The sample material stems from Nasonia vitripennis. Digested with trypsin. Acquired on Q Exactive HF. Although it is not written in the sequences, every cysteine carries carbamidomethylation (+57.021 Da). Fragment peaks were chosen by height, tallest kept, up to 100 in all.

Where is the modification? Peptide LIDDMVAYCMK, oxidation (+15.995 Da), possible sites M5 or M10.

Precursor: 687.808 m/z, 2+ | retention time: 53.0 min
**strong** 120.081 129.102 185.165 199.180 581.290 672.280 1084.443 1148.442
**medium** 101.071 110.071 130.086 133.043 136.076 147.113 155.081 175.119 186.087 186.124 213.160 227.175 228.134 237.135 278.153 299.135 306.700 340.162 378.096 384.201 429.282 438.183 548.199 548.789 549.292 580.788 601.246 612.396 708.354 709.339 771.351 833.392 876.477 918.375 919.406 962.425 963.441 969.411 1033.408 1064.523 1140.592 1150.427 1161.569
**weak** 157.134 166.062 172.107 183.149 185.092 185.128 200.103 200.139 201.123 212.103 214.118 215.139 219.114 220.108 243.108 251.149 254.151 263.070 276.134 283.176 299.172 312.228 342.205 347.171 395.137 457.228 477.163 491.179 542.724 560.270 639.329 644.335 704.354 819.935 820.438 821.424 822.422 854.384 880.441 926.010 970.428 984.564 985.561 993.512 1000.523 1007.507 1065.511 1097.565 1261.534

The site of modification is M5; the peptide is LIDDM[+15.9949]VAYCMK. It is M5, and not M10, that fits y3 at 438.183, y4 at 601.246 and y5 at 672.280.

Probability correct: 99%
Annotation:
129.102: y1-H2O
130.086: y1-NH3
133.043: immonium C(cam)
136.076: immonium Y
147.113: y1
199.180: a2
227.175: b2
278.153: y2
342.205: b3
378.096: internal DDM[+15.9949]
395.137: internal AYC
438.183: y3
457.228: b4
477.163: internal DDM[+15.9949]V
491.179: internal IDDM[+15.9949]
601.246: y4
639.329: b6-CH4SO
672.280: y5
771.351: y6
854.384: y7-CH4SO
969.411: y8-CH4SO
1033.408: y8
1084.443: y9-CH4SO
1148.442: y9
1261.534: y10